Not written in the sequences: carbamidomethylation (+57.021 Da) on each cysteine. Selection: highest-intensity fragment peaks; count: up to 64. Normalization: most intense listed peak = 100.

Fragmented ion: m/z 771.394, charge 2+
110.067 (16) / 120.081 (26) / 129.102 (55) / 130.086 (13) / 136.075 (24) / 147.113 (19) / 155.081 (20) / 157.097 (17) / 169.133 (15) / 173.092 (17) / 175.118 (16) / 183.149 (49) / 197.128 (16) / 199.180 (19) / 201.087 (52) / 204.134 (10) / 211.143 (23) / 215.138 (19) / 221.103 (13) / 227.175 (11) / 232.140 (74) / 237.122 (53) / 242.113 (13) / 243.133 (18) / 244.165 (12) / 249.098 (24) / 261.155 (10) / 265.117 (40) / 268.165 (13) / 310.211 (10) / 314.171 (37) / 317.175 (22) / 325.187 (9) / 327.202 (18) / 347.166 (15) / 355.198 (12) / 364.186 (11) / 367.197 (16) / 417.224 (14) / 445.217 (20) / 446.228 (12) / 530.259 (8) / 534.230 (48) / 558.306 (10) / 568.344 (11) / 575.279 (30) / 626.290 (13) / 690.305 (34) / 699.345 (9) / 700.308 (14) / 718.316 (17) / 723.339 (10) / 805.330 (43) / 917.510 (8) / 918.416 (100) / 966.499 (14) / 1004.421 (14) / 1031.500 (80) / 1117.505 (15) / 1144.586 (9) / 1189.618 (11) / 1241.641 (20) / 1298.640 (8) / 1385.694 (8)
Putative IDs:
- TYVLEIDQYQAAK | 90%
Molecular formula: C70H108N16O23
Intensity explained: 15%
Cleavages seen: 3 of 12
Source protein: Ceramidase (A0A3Q0KUG7)
Residues: 371-383
Organism: Schistosoma mansoni
Precursor neutral mass: 1540.773 Da
Peak assignments:
110.067 (16) = ? / 120.081 (26) = ? / 129.102 (55) = y1-H2O / 130.086 (13) = y1-NH3 / 136.075 (24) = Y immonium / 147.113 (19) = y1 / 155.081 (20) = ? / 157.097 (17) = ? / 169.133 (15) = ? / 173.092 (17) = ? / 175.118 (16) = ? / 183.149 (49) = ? / 197.128 (16) = ? / 199.180 (19) = ? / 201.087 (52) = ? / 204.134 (10) = ? / 211.143 (23) = ? / 215.138 (19) = ? / 221.103 (13) = ? / 227.175 (11) = ? / 232.140 (74) = ? / 237.122 (53) = a2 / 242.113 (13) = ? / 243.133 (18) = ? / 244.165 (12) = ? / 249.098 (24) = ? / 261.155 (10) = ? / 265.117 (40) = b2 / 268.165 (13) = ? / 310.211 (10) = ? / 314.171 (37) = ? / 317.175 (22) = ? / 325.187 (9) = ? / 327.202 (18) = ? / 347.166 (15) = ? / 355.198 (12) = ? / 364.186 (11) = b3 / 367.197 (16) = ? / 417.224 (14) = ? / 445.217 (20) = ? / 446.228 (12) = ? / 530.259 (8) = ? / 534.230 (48) = ? / 558.306 (10) = ? / 568.344 (11) = ? / 575.279 (30) = ? / 626.290 (13) = ? / 690.305 (34) = ? / 699.345 (9) = ? / 700.308 (14) = ? / 718.316 (17) = ? / 723.339 (10) = ? / 805.330 (43) = ? / 917.510 (8) = ? / 918.416 (100) = ? / 966.499 (14) = ? / 1004.421 (14) = ? / 1031.500 (80) = ? / 1117.505 (15) = ? / 1144.586 (9) = ? / 1189.618 (11) = ? / 1241.641 (20) = ? / 1298.640 (8) = ? / 1385.694 (8) = ?

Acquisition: The analysed material came from Schistosoma mansoni. The sample: material: male head; time: adult, 45 days after mouse infection; sex: male. Proteins were subjected to digestion with trypsin.